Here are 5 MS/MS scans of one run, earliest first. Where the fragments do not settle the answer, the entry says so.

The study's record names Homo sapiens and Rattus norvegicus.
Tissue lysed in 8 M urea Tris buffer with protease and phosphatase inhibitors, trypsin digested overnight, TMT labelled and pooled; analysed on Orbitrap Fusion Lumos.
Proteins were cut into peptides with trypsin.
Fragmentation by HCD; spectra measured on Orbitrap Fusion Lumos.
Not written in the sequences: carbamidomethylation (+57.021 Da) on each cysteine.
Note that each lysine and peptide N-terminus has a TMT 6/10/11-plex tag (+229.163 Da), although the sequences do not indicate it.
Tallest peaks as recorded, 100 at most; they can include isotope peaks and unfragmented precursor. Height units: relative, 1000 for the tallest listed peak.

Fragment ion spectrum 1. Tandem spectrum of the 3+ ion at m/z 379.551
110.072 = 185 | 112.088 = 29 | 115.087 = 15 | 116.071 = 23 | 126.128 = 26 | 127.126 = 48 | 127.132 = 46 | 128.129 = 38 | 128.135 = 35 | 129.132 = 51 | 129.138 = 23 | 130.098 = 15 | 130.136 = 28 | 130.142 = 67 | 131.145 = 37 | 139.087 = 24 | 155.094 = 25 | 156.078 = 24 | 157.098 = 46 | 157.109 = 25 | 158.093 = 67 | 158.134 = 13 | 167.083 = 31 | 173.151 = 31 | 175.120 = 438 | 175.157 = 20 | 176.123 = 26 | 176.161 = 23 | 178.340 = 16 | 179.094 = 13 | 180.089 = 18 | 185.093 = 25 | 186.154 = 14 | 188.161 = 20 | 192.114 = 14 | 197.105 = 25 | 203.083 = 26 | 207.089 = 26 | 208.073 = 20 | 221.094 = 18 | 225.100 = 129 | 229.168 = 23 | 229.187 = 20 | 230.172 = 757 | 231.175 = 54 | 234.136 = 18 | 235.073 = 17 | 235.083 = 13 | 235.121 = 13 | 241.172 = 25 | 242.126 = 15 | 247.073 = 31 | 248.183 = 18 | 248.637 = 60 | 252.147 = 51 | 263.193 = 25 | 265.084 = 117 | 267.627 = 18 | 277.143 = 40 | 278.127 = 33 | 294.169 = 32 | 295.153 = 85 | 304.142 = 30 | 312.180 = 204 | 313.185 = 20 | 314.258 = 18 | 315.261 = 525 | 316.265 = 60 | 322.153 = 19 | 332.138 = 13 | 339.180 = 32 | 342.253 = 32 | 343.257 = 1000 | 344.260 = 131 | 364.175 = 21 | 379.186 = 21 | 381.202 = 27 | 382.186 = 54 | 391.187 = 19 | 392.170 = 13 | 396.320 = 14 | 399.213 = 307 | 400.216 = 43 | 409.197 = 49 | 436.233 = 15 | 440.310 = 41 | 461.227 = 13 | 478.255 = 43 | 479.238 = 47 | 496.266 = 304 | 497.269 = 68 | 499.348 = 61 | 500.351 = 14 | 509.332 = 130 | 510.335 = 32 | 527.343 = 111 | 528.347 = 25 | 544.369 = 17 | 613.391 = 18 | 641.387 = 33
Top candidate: IPSNPSHR (confident, 99%)
Modified residues: only the fixed ones; Bonds covered: 7 of 7; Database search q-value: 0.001
Ion assignments: immonium H (110.07); immonium R-NH3 (112.09); reporter ion (126.13); reporter ion (127.13); reporter ion (127.13); reporter ion (128.13); reporter ion (128.14); reporter ion (129.13); reporter ion (129.14); reporter ion (130.14); reporter ion (130.14); reporter ion (131.15); internal PS-CO (157.10); y1-H2O (157.11); y1-NH3 (158.09); internal PS-H2O (167.08); y1 (175.12); y1 isotope (176.12); internal PS (185.09); internal SH-CO (197.11); internal SH-H2O (207.09); internal SH (225.10); whole tag (230.17); whole tag isotope (231.18); y4^2+ (248.64); y2-H2O (294.17); y2-NH3 (295.15); internal PSH-H2O (304.14); y2 (312.18); y2 isotope (313.19); a1 (315.26); a1 isotope (316.27); internal PSH (322.15); b1 (343.26); b1 isotope (344.26); y3-H2O (381.20); y3-NH3 (382.19); y3 (399.21); y3 isotope (400.22); b2 (440.31); y4-H2O (478.26); y4-NH3 (479.24); y4 (496.27); y4 isotope (497.27); a3 (499.35); a3 isotope (500.35); b3-H2O (509.33); b3-H2O isotope (510.34); b3 (527.34); b3 isotope (528.35); a4 (613.39); b4 (641.39)

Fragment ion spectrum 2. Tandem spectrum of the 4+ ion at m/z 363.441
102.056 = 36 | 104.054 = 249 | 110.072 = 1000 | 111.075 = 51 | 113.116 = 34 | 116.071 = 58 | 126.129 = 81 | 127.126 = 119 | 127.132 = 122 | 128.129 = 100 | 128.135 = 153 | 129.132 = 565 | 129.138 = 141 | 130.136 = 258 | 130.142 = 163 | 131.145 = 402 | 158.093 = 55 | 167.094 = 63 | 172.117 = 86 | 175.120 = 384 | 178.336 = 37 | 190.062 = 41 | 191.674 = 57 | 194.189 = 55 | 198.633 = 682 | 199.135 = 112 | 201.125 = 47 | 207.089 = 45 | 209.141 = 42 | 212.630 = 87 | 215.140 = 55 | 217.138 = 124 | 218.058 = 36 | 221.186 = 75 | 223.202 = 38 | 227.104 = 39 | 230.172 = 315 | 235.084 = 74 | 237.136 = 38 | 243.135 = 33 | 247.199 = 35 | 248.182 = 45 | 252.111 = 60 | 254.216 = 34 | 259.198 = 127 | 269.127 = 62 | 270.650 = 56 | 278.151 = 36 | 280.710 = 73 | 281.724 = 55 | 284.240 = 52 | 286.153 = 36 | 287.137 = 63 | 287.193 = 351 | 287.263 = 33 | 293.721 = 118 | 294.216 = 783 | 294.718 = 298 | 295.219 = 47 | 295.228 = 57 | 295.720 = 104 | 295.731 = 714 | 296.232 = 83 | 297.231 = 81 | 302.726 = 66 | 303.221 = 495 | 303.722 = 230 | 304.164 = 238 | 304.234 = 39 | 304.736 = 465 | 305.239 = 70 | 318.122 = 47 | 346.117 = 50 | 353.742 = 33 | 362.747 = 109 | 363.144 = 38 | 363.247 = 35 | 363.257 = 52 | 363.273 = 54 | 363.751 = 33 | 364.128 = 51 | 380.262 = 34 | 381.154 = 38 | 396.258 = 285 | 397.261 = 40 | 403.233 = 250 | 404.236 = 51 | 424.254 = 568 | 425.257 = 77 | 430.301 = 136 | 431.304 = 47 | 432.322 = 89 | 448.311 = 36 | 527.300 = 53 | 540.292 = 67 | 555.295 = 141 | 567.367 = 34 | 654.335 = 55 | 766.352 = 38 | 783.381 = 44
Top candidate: GHMLENHVER (confident, 99%)
Modified residues: only the fixed ones; Bonds covered: 9 of 9; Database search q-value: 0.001
Ion assignments: immonium E (102.06); immonium M (104.05); immonium H (110.07); immonium H isotope (111.08); reporter ion (126.13); reporter ion (127.13); reporter ion (127.13); reporter ion (128.13); reporter ion (128.14); reporter ion (129.13); reporter ion (129.14); reporter ion (130.14); reporter ion (130.14); reporter ion (131.15); y1-NH3 (158.09); y1 (175.12); b2^2+ (212.63); whole tag (230.17); a1 (259.20); y4^2+ (270.65); b3^2+ (278.15); y2-H2O (286.15); y2-NH3 (287.14); b1 (287.19); y2 (304.16); internal ENH-H2O (363.14); internal ENH (381.15); a2 (396.26); a2 isotope (397.26); y3 (403.23); y3 isotope (404.24); b2 (424.25); b2 isotope (425.26); a3 (527.30); y4 (540.29); b3 (555.30); y5 (654.34); y6-NH3 (766.35); y6 (783.38)

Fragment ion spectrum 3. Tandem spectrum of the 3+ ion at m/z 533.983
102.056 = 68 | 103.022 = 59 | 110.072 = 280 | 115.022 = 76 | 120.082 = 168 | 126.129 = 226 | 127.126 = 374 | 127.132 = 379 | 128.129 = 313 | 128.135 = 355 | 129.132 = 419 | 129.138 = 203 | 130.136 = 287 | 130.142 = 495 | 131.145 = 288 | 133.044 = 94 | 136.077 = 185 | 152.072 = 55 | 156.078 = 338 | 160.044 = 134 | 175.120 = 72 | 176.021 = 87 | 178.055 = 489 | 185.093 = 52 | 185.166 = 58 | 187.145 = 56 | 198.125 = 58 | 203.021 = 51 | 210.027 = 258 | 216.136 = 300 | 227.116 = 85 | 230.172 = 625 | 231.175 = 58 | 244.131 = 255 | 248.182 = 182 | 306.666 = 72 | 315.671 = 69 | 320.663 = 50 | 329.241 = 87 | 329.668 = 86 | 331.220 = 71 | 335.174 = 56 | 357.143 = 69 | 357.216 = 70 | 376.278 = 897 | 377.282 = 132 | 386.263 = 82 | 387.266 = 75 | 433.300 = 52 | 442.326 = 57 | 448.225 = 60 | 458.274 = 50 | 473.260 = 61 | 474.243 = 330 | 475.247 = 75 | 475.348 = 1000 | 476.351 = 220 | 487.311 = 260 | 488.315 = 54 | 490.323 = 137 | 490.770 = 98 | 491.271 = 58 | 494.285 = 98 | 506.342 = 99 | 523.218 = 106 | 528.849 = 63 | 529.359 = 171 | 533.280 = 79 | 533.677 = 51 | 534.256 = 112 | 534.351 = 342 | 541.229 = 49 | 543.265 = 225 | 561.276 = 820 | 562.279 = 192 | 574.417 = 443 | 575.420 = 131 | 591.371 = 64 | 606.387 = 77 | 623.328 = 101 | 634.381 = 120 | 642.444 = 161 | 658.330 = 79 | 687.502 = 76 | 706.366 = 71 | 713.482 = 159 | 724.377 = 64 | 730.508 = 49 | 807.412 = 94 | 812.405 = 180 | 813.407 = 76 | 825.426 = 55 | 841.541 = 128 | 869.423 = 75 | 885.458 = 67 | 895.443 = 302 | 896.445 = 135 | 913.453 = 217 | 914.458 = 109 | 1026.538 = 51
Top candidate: EDSPPGTLVVK (confident, 99%)
Modified residues: only the fixed ones; Bonds covered: 8 of 10; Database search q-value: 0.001
Ion assignments: immonium E (102.06); reporter ion (126.13); reporter ion (127.13); reporter ion (127.13); reporter ion (128.13); reporter ion (128.14); reporter ion (129.13); reporter ion (129.14); reporter ion (130.14); reporter ion (130.14); reporter ion (131.15); whole tag (230.17); whole tag isotope (231.18); a1 (331.22); y1 (376.28); y1 isotope (377.28); y5-NH3^2+ (386.26); b2 (474.24); b2 isotope (475.25); y2 (475.35); y2 isotope (476.35); b3-H2O (543.27); b3 (561.28); b3 isotope (562.28); y3 (574.42); y3 isotope (575.42); b4 (658.33); y4 (687.50); b6 (812.41); b6 isotope (813.41); a7 (885.46); b7-H2O (895.44); b7-H2O isotope (896.45); b7 (913.45); b7 isotope (914.46); b8 (1026.54)

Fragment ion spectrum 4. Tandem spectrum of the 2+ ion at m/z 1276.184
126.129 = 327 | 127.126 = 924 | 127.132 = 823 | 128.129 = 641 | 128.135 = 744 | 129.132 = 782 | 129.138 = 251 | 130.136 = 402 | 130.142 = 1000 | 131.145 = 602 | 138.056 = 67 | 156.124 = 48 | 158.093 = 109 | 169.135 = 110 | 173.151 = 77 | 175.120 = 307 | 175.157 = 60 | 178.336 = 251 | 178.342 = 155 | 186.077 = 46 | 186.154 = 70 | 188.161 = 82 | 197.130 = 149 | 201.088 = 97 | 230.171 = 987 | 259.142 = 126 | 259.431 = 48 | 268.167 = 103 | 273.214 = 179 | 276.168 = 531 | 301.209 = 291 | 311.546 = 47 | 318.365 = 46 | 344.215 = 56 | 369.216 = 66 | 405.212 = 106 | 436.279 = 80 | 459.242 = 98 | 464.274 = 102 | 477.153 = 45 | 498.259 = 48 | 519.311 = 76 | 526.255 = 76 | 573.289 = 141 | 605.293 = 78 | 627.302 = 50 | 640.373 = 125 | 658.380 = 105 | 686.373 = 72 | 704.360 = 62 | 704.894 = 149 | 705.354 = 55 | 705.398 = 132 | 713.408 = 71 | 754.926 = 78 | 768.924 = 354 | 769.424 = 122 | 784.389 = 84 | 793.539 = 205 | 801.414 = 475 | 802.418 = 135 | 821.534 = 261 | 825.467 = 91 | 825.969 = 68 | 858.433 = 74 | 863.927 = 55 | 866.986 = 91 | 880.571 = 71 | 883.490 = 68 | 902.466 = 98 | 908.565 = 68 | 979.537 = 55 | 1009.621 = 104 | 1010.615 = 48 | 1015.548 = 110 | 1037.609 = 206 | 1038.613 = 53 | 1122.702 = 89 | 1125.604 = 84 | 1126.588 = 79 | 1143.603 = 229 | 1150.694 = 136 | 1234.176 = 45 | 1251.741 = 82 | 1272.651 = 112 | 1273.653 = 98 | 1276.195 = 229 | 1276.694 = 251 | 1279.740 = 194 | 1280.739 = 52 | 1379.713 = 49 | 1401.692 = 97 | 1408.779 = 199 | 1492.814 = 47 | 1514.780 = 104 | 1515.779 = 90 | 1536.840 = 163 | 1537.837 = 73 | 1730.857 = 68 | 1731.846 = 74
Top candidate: AYKSELEEQLTPVAEETR (confident, 99%)
Modified residues: only the fixed ones; Bonds covered: 16 of 17; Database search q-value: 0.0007
Ion assignments: reporter ion (126.13); reporter ion (127.13); reporter ion (127.13); reporter ion (128.13); reporter ion (128.14); reporter ion (129.13); reporter ion (129.14); reporter ion (130.14); reporter ion (130.14); reporter ion (131.15); y1-NH3 (158.09); internal PV-CO (169.14); y1 (175.12); internal PV (197.13); internal AE (201.09); whole tag (230.17); y2-NH3 (259.14); internal PVA (268.17); a1 (273.21); y2 (276.17); b1 (301.21); internal TPVA (369.22); y3 (405.21); a2 (436.28); b2 (464.27); internal PVAEE (526.26); y5 (605.29); internal PVAEET (627.30); y6 (704.36); b9^2+ (768.92); b9^2+ isotope (769.42); y7-NH3 (784.39); a3 (793.54); y7 (801.41); y7 isotope (802.42); b3 (821.53); b10^2+ (825.47); b10^2+ isotope (825.97); b11-H2O^2+ (866.99); a4 (880.57); y8 (902.47); b4 (908.57); a5 (1009.62); y9 (1015.55); b5 (1037.61); b5 isotope (1038.61); a6 (1122.70); y10-H2O (1125.60); y10-NH3 (1126.59); y10 (1143.60); b6 (1150.69); a7 (1251.74); y11 (1272.65); y11 isotope (1273.65); p^2+ (1276.20); p^2+ isotope (1276.69); b7 (1279.74); b7 isotope (1280.74); y12 (1401.69); b8 (1408.78); y13 (1514.78); y13 isotope (1515.78); b9 (1536.84); b9 isotope (1537.84); y15 (1730.86); y15 isotope (1731.85)

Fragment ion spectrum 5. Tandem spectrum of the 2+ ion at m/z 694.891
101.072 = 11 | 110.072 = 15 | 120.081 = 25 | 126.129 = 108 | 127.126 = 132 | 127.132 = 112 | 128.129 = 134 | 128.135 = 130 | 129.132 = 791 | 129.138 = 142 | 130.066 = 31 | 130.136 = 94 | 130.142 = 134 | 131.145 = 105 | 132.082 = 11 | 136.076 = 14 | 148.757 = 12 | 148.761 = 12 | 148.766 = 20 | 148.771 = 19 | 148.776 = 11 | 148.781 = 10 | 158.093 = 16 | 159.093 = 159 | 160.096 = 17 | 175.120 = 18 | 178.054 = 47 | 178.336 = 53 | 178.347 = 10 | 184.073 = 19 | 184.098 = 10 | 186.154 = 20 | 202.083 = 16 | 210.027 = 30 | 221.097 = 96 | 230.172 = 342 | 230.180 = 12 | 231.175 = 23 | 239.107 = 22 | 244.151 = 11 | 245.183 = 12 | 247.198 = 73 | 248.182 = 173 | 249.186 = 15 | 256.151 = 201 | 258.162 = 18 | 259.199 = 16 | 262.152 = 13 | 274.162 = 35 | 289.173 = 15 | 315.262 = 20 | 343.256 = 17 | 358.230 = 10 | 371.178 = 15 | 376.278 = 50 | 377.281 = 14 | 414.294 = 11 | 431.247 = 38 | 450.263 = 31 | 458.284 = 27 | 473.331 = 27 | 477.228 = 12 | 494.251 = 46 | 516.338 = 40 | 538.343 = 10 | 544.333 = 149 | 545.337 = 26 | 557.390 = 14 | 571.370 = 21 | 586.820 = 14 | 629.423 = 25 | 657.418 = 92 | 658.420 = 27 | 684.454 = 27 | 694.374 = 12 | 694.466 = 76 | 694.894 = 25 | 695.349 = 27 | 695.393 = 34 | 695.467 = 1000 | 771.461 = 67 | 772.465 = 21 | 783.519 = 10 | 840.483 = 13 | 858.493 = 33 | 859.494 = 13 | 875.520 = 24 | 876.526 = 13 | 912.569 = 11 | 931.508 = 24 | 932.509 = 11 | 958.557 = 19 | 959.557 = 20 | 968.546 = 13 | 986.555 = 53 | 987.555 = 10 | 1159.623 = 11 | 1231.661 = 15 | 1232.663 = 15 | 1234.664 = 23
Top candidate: LDILVENMGR (tentative, 45%); else LDLLVENMGR (tentative, 45%)
Leucine and isoleucine cannot be told apart here.
Ion assignments, taking the likeliest candidate: reporter ion (126.13); reporter ion (127.13); reporter ion (127.13); reporter ion (128.13); reporter ion (128.14); reporter ion (129.13); reporter ion (129.14); reporter ion (130.14); reporter ion (130.14); reporter ion (131.15); y1-NH3 (158.09); y1 (175.12); whole tag (230.17); whole tag isotope (231.18); a1 (315.26); b1 (343.26); b2 (458.28); y4 (477.23); b3 (571.37); b4 (684.45); p^2+ (694.89); p^2+ isotope (695.39); b5 (783.52); b6 (912.57); y8 (931.51); y8 isotope (932.51)